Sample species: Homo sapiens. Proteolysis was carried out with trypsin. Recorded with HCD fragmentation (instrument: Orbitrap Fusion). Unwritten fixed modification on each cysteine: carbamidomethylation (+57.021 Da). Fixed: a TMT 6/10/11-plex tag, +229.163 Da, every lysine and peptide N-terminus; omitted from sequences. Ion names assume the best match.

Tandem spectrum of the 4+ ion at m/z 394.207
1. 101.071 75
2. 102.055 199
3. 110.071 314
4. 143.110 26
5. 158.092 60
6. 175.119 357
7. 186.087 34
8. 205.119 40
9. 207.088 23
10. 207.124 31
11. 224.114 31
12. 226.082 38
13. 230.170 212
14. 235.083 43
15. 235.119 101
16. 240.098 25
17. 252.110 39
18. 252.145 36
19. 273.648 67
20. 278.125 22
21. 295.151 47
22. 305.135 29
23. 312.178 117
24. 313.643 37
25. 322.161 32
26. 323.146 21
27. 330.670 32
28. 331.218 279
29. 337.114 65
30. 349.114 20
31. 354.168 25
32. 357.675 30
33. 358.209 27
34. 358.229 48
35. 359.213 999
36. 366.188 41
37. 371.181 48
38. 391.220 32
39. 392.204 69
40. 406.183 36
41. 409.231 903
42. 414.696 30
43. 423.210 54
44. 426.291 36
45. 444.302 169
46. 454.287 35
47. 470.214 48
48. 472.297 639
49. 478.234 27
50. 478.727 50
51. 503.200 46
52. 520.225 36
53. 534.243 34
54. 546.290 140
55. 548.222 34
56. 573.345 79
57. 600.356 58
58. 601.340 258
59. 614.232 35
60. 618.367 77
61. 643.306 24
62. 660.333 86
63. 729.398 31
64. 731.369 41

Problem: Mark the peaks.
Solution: 101.071 (immonium Q), 102.055 (immonium E), 110.071 (immonium H), 158.092 (y1-NH3+), 175.119 (y1+), 186.087 (NA internal), 205.119 (y3++), 207.124 (HP-CO internal), 224.114 (NH-CO internal), 230.170 (cleaved tag), 235.119 (HP internal), 252.110 (NH internal), 273.648 (y4++), 295.151 (y2-NH3+), 312.178 (y2+), 323.146 (ANH internal), 330.670 (y5++), 331.218 (a1+), 357.675 (y6-NH3++), 359.213 (b1+), 366.188 (y6++), 391.220 (y3-H2O+), 392.204 (y3-NH3+), 409.231 (y3+), 414.696 (y7-NH3++), 423.210 (y7++), 444.302 (a2+), 454.287 (b2-H2O+), 472.297 (b2+), 478.727 (y8-NH3++), 546.290 (y4+), 573.345 (a3+), 601.340 (b3+), 643.306 (y5-NH3+), 660.333 (y5+), 729.398 (b4+), 731.369 (y6+)

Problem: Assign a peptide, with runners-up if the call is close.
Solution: ELEQNANHPHR (confident)